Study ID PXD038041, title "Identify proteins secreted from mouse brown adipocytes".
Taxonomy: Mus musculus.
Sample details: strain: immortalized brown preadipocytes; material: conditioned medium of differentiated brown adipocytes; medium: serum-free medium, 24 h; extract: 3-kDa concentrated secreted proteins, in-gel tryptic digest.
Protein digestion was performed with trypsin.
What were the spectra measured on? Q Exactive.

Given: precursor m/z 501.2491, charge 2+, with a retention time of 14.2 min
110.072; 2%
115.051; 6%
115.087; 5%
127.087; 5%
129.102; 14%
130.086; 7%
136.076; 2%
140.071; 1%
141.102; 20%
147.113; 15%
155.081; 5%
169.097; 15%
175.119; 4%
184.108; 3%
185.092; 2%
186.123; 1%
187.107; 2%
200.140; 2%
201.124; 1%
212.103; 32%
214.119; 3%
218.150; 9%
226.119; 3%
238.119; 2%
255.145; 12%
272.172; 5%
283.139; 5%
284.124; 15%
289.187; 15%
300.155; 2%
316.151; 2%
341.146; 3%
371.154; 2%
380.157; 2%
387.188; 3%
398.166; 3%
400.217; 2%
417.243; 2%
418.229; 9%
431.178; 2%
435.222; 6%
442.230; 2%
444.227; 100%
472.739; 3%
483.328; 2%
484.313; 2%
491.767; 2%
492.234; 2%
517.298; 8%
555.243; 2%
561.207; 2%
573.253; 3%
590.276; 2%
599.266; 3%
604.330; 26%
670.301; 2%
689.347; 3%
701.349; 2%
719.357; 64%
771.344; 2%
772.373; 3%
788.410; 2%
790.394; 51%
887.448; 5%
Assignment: NPAMVNEAR
Confidence: 55%
Neutral mass: 1000.484 Da
Interpreted peaks:
internal PA-CO: 141.102
internal PA: 169.097
y1: 175.119
a2: 184.108
internal VN-CO: 186.123
b2: 212.103
internal VN: 214.119
a3: 255.145
b3: 283.139
y7-NH3(2+): 387.188
y8-H2O(2+): 435.222
y8(2+): 444.227
y6-H2O: 701.349
y6: 719.357
y7: 790.394
y8: 887.448